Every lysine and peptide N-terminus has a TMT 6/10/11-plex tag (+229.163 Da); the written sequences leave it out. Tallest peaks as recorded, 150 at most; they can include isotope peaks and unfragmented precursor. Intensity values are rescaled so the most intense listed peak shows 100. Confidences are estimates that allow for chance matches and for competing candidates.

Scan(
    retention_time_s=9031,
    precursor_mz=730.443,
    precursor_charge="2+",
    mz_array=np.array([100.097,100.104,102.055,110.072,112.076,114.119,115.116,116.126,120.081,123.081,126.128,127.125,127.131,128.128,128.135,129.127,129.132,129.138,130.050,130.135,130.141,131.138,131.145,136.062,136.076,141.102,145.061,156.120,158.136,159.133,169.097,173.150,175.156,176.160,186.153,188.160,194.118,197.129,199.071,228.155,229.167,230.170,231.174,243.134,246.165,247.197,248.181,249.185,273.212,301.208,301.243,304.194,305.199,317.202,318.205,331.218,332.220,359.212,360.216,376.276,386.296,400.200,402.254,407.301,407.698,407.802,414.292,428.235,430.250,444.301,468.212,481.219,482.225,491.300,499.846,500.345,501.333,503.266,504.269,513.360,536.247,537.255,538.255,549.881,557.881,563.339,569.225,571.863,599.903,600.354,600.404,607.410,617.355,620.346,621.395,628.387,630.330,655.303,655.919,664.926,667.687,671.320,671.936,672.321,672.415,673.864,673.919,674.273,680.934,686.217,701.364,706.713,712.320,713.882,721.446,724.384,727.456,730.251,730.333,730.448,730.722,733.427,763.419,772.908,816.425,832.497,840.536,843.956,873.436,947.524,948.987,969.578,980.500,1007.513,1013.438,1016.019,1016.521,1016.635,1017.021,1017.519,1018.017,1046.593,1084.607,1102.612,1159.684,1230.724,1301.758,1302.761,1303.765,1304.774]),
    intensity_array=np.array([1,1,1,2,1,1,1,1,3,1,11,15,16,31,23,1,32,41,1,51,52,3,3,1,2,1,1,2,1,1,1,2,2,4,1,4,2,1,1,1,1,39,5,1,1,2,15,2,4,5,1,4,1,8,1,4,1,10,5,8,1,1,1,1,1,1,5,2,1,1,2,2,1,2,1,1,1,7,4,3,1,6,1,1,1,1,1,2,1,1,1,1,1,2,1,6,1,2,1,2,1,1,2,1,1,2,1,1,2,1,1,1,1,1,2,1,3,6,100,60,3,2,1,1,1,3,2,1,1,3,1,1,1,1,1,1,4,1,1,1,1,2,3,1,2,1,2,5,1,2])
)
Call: ALVDVLEDK
Certainty: 50%
Also possible: ALVDVIEDK, probability 50%
Measured neutral mass: 1458.871 Da
Peak assignments under the best match:
376.276	y1
491.300	y2
620.346	y3
733.427	y4
832.497	y5
947.524	y6
1046.593	y7
1159.684	y8
301.208	b1
414.292	b2
513.360	b3
628.387	b4
727.456	b5
840.536	b6
969.578	b7
1084.607	b8
273.212	a1
386.296	a2
102.055	E immonium
230.170	intact tag
126.128	tag reporter
127.125	tag reporter
127.131	tag reporter
128.128	tag reporter
128.135	tag reporter
129.127	tag reporter
129.132	tag reporter
129.138	tag reporter
130.135	tag reporter
130.141	tag reporter
131.138	tag reporter
131.145	tag reporter
231.174	intact tag isotope

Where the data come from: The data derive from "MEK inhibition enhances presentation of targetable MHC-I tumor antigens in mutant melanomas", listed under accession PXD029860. The specimen is from Homo sapiens. Sample conditions: strain: SK-MEL-5; material: melanoma cells. Proteins were subjected to digestion with trypsin. Fragmentation by HCD; spectra measured on Orbitrap Exploris 480.